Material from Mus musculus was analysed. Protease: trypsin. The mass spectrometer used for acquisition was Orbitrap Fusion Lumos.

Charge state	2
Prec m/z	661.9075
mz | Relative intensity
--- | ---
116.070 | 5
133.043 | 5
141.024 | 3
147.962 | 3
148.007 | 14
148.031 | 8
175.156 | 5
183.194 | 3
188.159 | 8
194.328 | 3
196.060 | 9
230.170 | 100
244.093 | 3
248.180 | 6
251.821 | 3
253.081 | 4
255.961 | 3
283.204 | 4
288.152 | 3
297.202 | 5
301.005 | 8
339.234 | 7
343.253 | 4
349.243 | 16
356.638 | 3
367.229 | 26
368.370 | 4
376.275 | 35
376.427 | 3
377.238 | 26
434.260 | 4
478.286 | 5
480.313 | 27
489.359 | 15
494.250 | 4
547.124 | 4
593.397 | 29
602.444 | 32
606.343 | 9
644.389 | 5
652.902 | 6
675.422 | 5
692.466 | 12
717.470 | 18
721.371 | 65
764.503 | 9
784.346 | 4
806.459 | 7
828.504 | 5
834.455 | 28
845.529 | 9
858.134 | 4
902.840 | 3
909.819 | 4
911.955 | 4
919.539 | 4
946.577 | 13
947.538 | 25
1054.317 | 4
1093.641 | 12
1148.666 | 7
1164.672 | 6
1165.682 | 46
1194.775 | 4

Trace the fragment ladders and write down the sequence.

Precursor m/z 661.9075, charge 2+, neutral mass 1321.800 Da.

y series | from C-terminus | start H2O + H+ (19.018):
y1 376.275: +357.257 = K(+229.16)
y2 489.359: +113.084 = L/I
y3 602.444: +113.085 = L/I
y4 717.470: +115.026 = D
y5 845.529: +128.059 = Q
y6 946.577: +101.048 = T
What remains between the final y ion and the whole peptide (MH+)? 376.23 = F with the terminal +229.16

b series, N-terminal end first, starting from the mass of a proton (1.007):
b1 377.238: +376.231 = F with the terminal +229.16
b2 478.286: +101.048 = T
b3 606.343: +128.057 = Q
b4 721.371: +115.028 = D
b5 834.455: +113.084 = L/I
b6 947.538: +113.083 = L/I
How far from the last b ion to MH+ minus water? 357.26 = K(+229.16)

Peptide match (+229.16)-FTQDLLK(+229.16); calc. mass 1321.801 Da. These steps cannot tell L from I.

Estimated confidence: high
Peak annotations:
cleaved tag	230.170
int(QD)	244.093
a1	349.243
y1	376.275
b1	377.238
b2	478.286
y2	489.359
y3	602.444
b3	606.343
parent-H2O(2+)	652.902
y4	717.470
b4	721.371
a5	806.459
y5-NH3	828.504
b5	834.455
y5	845.529
a6	919.539
y6	946.577
b6	947.538